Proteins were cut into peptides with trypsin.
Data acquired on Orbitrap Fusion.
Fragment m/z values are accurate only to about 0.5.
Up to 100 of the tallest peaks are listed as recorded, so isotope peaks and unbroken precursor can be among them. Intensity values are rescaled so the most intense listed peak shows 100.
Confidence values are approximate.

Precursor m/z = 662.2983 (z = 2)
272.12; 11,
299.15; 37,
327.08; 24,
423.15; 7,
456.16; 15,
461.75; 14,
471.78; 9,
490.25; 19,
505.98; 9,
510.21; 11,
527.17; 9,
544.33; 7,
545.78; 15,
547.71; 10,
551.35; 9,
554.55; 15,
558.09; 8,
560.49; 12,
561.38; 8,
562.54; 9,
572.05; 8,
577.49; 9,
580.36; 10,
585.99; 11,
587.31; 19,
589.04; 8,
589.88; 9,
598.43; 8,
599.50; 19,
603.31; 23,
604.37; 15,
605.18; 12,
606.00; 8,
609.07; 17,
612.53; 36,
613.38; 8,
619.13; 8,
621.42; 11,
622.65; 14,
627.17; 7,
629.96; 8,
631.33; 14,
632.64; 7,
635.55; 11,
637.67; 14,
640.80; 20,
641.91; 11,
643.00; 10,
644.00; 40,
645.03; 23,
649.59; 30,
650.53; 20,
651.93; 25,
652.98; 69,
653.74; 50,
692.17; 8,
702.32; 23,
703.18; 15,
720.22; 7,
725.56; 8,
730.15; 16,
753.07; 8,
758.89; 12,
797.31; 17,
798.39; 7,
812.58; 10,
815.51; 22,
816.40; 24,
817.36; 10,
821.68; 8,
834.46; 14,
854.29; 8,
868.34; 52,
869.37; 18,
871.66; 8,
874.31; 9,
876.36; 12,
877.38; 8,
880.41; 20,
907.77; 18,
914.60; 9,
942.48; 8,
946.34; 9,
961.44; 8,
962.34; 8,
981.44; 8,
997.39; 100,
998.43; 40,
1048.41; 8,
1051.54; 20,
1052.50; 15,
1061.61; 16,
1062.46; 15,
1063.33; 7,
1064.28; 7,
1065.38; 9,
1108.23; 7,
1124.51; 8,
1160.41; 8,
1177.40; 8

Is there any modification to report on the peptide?
Nope.

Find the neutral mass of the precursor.
Computed: 1322.582 Da. Method: (m/z − 1.00728) × 2.

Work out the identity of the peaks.
423.15 = y3; 797.31 = y6; 868.34 = y7; 997.39 = y8; 327.08 = b2; 456.16 = b3; 527.17 = b4; 1177.40 = b9; 299.15 = a2; 652.98 = precursor-H2O 2+; 798.39 = y6 isotope; 869.37 = y7 isotope; 998.43 = y8 isotope

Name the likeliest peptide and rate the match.
1. YYEAENMYLK [99%]

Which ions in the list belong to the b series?
b2, b3, b4 and b9.